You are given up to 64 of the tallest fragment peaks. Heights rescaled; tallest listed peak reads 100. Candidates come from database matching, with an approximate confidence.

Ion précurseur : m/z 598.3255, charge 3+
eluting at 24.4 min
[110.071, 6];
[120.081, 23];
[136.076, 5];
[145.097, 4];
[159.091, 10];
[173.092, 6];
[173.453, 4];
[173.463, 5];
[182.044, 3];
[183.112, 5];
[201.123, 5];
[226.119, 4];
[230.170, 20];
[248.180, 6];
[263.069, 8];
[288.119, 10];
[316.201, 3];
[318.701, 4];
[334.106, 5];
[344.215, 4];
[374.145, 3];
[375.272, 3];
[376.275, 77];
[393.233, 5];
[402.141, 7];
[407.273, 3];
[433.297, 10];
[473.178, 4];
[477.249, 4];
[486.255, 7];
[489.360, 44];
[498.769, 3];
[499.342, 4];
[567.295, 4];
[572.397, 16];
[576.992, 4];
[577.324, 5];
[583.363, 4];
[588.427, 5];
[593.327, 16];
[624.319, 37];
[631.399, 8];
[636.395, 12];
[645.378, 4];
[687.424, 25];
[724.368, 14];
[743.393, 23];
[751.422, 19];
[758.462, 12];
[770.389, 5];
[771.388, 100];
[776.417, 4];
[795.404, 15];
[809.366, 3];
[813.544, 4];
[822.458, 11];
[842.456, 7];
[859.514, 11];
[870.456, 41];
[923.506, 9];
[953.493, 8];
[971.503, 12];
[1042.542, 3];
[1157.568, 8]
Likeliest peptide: [+229.1629]-YSSGFVTADM[+15.9949]IK[+229.1629] (99%)
Modified residues: a TMT 6/10/11-plex tag on the N-terminus, oxidation on M10 and a TMT 6/10/11-plex tag on K12; Molecular formula: C75[13C]8H131N15[15N]2O24S; Calculated mass: 1791.9483 Da; Precursor mass error: +3.6 ppm; Share of listed intensity explained: 77%; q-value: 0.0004; From protein: NADH-cytochrome b5 reductase 2 (CYB5R2, Q6BCY4); Position in protein: 223-234; Taxon: Homo sapiens; Order taken from the database: none
Annotated peaks: 120.081 imm. F | 136.076 imm. Y | 145.097 internal-TA-CO | 173.092 internal-TA | 183.112 internal-VT-H2O | 201.123 internal-VT | 230.170 cleaved tag | 263.069 internal-DM[+15.9949] | 288.119 internal-TAD | 318.701 y3++ | 334.106 internal-ADM[+15.9949] | 376.275 y1 | 393.233 b1 | 489.360 y2 | 567.295 b3 | 572.397 y3-CH4SO | 576.992 precursor-CH4SO+++ | 577.324 precursor-CH4SO+++ 13C | 624.319 b4 | 636.395 y3 | 687.424 y4-CH4SO | 743.393 a5 | 751.422 y4 | 758.462 y5-CH4SO | 771.388 b5 | 822.458 y5 | 842.456 a6 | 859.514 y6-CH4SO | 870.456 b6 | 923.506 y6 | 953.493 b7-H2O | 971.503 b7 | 1042.542 b8 | 1157.568 b9

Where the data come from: Origin (species): Homo sapiens. Sample conditions: material: sperm from semen; clinical group: normal. The protease used was trypsin. MS/MS on Orbitrap Fusion, fragmentation by HCD.